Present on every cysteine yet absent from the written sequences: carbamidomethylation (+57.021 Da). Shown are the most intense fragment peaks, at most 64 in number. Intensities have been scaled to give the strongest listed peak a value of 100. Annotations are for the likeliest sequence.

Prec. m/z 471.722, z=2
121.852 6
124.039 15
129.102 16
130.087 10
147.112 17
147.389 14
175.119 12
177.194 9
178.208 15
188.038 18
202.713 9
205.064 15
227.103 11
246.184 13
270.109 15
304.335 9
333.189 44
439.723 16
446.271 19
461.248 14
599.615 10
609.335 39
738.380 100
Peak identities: 175.119 = y1; 333.189 = y3; 446.271 = y4; 609.335 = y5; 738.380 = y6; 205.064 = b2; 270.109 = b3-CH4SO; 439.723 = precursor-CH4SO^2
Sequence: GM[+15.9949]EYLASR (secure, 99%)
PTMs: oxidation on M2 | Share of listed intensity explained: 58% | Bonds covered: 5 of 7 | Observed mass: 941.429 Da

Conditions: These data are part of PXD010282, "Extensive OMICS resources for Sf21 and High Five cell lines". Species listed for the study: Spodoptera frugiperda and Trichoplusia ni. Experimental condition: strain: High Five; material: cells; extract: tryptic peptides, high pH reversed-phase prefractionated; method: MaxQuant Andromeda peak list, HCD FTMS. The proteins underwent trypsin digestion. Fragment peaks have been charge-reduced to 1+ wherever their charge could be determined.